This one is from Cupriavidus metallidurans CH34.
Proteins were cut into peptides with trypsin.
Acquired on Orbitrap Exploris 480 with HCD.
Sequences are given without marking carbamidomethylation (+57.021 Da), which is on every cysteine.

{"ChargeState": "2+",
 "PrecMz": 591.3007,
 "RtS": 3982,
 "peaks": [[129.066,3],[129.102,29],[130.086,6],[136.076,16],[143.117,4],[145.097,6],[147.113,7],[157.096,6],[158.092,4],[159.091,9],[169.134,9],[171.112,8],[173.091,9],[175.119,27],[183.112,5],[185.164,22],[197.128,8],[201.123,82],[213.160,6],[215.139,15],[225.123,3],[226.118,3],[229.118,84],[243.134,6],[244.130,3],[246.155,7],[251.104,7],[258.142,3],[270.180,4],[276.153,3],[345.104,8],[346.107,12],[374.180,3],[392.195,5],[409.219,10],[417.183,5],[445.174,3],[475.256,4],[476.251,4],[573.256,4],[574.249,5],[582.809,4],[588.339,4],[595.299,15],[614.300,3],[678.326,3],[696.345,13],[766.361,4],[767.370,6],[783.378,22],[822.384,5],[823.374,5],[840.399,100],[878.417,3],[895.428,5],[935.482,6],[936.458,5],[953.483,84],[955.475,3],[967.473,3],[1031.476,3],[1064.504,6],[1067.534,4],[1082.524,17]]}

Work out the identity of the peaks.
* 175.12 = y1 +R
* 246.16 = y2 +A
* 409.22 = y3 +Y
* 595.30 = y4 +W
* 696.35 = y5 +T
* 783.38 = y6 +S
* 392.20 = y6++
* 840.40 = y7 +G
* 953.48 = y8 +I
* 1082.52 = y9 +E
* 229.12 = b2 +VE
* 158.09 = y1-NH3
* 822.38 = y7-H2O
* 823.37 = y7-NH3
* 201.12 = a2
* 143.12 = int. IG-CO
* 171.11 = int. IG
* 215.14 = int. EI-CO
* 225.12 = int. EI-H2O
* 243.13 = int. EI
* 258.14 = int. IGS
* 136.08 = imm. Y
* 159.09 = imm. W

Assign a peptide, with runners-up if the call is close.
{"VEIGSTWYAR": "99%"}

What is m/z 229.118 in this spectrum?
m/z: 229.118 | Ion: b2 | Description: the first 2 residues (VE), charge 1+

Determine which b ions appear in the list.
b2.

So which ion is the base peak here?
m/z 840.399 is due to y7, that is, the last 7 residues (GSTWYAR), charge 1+.

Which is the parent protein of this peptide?
N-acetyltransferase (GCN5-related) (Rmet_0985, Q1LPQ5), residues 95 to 104.